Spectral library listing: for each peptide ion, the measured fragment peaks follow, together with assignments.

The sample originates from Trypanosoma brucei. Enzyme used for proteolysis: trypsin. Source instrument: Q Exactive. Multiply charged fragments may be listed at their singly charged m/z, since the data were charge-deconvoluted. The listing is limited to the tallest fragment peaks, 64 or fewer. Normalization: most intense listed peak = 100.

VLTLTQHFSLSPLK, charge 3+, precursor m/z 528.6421
101.071 11 imm Q
110.072 17 imm H
120.081 30 imm F
129.102 28 y1-H2O
130.087 24 y1-NH3
136.076 12
147.113 33 y1
157.098 7
159.092 18
170.061 9
171.150 9
175.119 14
183.150 8
185.165 100 a2
186.124 7
187.144 42
197.129 12
199.181 17
204.135 7
211.145 8
213.160 25 b2
215.139 33
226.119 25
227.176 7
228.135 21
275.172 7
339.206 29
357.250 45 y3
362.203 12
410.242 11
444.283 11 y4
512.295 12
566.331 29
577.292 16
634.315 77
635.866 8 y11(2+)
644.400 14 y6
669.367 12
672.403 9
674.402 14
677.384 7 y12-H2O(2+)
679.417 15
698.369 11
709.435 8
717.406 12
733.386 46
750.452 15
773.424 11
787.483 7
791.466 24 y7
828.438 28
832.456 21
849.514 9
903.485 7
928.523 41 y8
997.506 10
1038.564 12
1056.577 7 y9
1157.635 40 y10
1371.764 48 y12
1386.694 10
1401.626 12
1498.675 13
1586.716 13
Certainty: 99%

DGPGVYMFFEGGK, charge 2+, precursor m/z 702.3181
101.072 30
102.056 16 imm E
110.072 25
115.087 8
120.081 80 imm F
129.103 61 y1-H2O
130.065 39
130.087 40 y1-NH3
136.076 40 imm Y
147.113 66 y1
155.082 35
157.134 18
159.092 92
172.108 7
173.093 6
173.129 16
175.088 6
175.119 37
183.113 27
183.150 8
185.129 10
185.165 11
186.088 6
187.072 8
187.144 30
197.128 6
199.181 23
200.139 10
201.123 18
211.108 21
211.144 11
214.119 8
215.139 11
221.129 39
228.135 59
230.113 8
243.109 6
243.133 6
249.123 8
252.099 8 b3-H2O
254.150 9 internal PGV
261.156 31 y3
283.175 9
300.170 11
315.168 7
327.131 16 b4
333.192 31
350.221 10
390.199 8 y4
404.232 10
408.191 6 y7(2+)
426.199 14 b5
501.245 18
548.280 8
616.294 11 y11(2+)
619.311 19
684.338 34 y6
706.347 39
815.373 27 y7
819.422 18
890.503 28
891.519 14
978.442 100 y8
1134.516 22
Certainty: 99%

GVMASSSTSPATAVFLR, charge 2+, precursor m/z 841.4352
101.071 12
102.055 11
104.053 24 imm M
110.072 13
120.081 39 imm F
129.103 63 a2
130.065 15
130.087 5
136.076 35
143.118 4
147.113 13
157.098 5 b2
159.092 21
169.098 4 internal PA
170.061 4
173.129 8
175.119 33 y1
183.114 5
183.149 10
185.165 5
186.124 15
197.129 5
199.181 5
201.124 7
204.135 5
212.104 4
214.119 12
216.098 5
227.175 11
228.134 4
230.113 5
243.115 5
244.093 12
288.139 17 b3
303.176 5
327.203 10
345.225 7
435.269 4 y3
446.211 10 b5
534.252 15
622.306 4
681.149 4
702.390 5
732.552 5
860.456 4
874.517 71 y8
893.442 5
900.479 9
949.483 6
961.549 24 y9
1000.603 8
1002.583 61
1046.518 4
1062.600 24 y10
1103.519 11
1119.569 4
1149.627 29 y11
1209.570 4
1236.663 19 y12
1237.650 11
1241.785 100
1323.703 22 y13
1324.675 12
1537.709 12
Certainty: 99%

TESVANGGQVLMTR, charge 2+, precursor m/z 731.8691
101.072 2 imm Q
102.056 3 imm E
104.053 2 imm M
110.072 8
120.081 2
129.103 12
130.087 3
136.076 10
140.071 4
141.102 2
147.113 4
155.082 3
159.077 3
159.113 16 internal SV-CO
168.066 3
175.120 12 y1
185.093 4
186.088 2 internal AN
187.072 2
187.108 10 internal SV
199.071 3 internal ES-H2O
203.103 26 a2
204.134 3
213.087 2 b2-H2O
216.098 2
217.082 4 internal ES
231.098 42 b2
258.145 4 internal SVA
276.167 11 y2
280.128 2
282.107 2
288.119 3
298.104 4
298.140 3
300.119 39 b3-H2O
318.130 28 b3
341.146 2
369.141 4
371.192 8
381.178 2
389.205 5 a4
399.188 16 b4-H2O
407.207 20 y3
417.197 3 b4
452.213 3
470.227 4 b5-H2O
520.293 21 y4
619.361 12 y5
663.355 5
747.421 5 y6
804.440 16 y7
861.461 55 y8
921.419 5
940.466 2
958.484 6 y9-NH3
975.505 80 y9
1020.506 4
1029.511 12 y10-NH3
1046.542 100 y10
1145.614 16 y11
1215.612 3 y12-NH3
1232.644 29 y12
1444.721 2
1461.726 5
Certainty: 99%